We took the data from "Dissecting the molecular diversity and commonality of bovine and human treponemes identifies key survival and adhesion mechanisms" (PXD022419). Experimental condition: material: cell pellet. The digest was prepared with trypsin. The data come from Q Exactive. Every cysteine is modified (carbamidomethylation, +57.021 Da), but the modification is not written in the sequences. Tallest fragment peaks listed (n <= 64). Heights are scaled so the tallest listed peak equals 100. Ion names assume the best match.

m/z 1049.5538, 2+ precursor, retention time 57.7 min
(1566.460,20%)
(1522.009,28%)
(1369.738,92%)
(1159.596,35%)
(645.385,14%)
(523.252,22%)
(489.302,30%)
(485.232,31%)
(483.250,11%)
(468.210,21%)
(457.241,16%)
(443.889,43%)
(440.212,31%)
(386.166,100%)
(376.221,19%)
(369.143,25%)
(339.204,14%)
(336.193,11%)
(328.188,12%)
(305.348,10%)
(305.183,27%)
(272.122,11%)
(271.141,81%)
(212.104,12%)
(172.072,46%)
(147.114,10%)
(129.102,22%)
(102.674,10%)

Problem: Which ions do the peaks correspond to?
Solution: 147.114 y1 | 305.183 y3 | 376.221 y4 | 489.302 y5 | 645.385 y7 | 1159.596 y13 | 1369.738 y15 | 172.072 b2 | 271.141 b3 | 386.166 b4 | 485.232 b5 | 129.102 y1-H2O | 369.143 b4-NH3 | 468.210 b5-NH3 | 457.241 a5 | 272.122 internal GVD | 328.188 internal DVI

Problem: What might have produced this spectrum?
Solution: NGVDVIMPISGGANQGVIASAK
Confidence in the match: high

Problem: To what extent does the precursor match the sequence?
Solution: That is an error of +2.0 ppm, since the calculated m/z is 1049.5517.

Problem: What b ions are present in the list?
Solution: b2, b3, b4 and b5.

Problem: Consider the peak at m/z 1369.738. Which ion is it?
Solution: The ion y15 accounts for m/z 1369.738: the last 15 residues (PISGGANQGVIASAK), charge 1+.

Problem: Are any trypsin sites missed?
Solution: There are none.